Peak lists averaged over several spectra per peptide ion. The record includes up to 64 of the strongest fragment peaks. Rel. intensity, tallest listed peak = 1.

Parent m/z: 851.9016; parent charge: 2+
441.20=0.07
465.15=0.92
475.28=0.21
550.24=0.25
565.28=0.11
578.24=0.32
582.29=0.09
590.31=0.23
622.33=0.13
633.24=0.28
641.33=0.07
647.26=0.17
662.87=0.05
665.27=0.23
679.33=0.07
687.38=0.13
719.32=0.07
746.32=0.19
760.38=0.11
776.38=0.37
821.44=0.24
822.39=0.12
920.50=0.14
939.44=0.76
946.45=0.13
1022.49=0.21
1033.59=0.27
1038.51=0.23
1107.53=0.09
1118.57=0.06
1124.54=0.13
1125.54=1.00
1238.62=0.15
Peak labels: 475.28 y4, 590.31 y5, 776.38 y6, 939.44 y7, 1038.51 y8, 1125.54 y9, 1238.62 y10, 465.15 b4, 578.24 b5, 665.27 b6, 1107.53 y9-H2O, 647.26 b6-H2O, 746.32 b7-H2O, 550.24 a5
Peptide call: SDFDISVYWDTLNK - confident, 99%
Molecular formula: C78H111N17O26
Calculated mass: 1701.7886 Da
Backbone bonds with an ion: 7 of 13
Residues the ladder does not order: S1-D4, T11-K14

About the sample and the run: Species of origin: Zea mays. Fragment ions were generated by CID.